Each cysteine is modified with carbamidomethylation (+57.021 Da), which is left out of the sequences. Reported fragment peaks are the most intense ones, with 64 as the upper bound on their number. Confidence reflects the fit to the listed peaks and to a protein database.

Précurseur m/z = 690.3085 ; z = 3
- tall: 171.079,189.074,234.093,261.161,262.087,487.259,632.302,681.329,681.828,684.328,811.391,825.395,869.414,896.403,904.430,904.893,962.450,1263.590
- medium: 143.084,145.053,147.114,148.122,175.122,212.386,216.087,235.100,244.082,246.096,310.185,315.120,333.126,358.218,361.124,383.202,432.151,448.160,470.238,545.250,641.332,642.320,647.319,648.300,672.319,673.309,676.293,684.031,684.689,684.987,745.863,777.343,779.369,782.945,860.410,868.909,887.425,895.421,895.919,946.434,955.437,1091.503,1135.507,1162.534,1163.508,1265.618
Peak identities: 147.114 [y1 +K], 261.161 [y2 +N], 487.259 [y4 +PE], 825.395 [y7 +SNH], 962.450 [y8 +H], 1091.503 [y9 +E], 1162.534 [y10 +A], 1263.590 [y11 +T], 632.302 [y11^2], 745.863 [y13^2 +NI], 811.391 [y14^2 +M], 868.909 [y15^2 +D], 904.430 [y16^2 +A], 262.087 [b2 +CT], 333.126 [b3 +A], 448.160 [b4 +D], 904.893 [b16^2], 470.238 [y4-NH3], 895.421 [y16-H2O^2], 895.919 [y16-NH3^2], 946.434 [y17-NH3^2], 244.082 [b2-H2O], 315.120 [b3-H2O], 234.093 [a2], 361.124 [int(DMN)], 869.414 [y15^2 M+1]
Top hit: CTADMNITAEHSNHPENK 99%
Modified residues: only the fixed ones | Theoretical neutral mass: 2067.8738 Da | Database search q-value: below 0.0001 | Organism: Homo sapiens | Stretches of unproven order: C1-T2, N6-I7, S12-H14, P15-E16

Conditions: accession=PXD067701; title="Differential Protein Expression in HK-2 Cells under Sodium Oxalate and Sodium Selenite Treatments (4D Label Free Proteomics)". Material from Homo sapiens was analysed. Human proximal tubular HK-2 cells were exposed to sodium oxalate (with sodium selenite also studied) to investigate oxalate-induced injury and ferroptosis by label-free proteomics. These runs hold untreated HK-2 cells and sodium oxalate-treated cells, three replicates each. Sample details: strain: HK-2; material: cells; treatment: sodium oxalate. Digestion: trypsin. Spectra were recorded on Q Exactive using HCD fragmentation.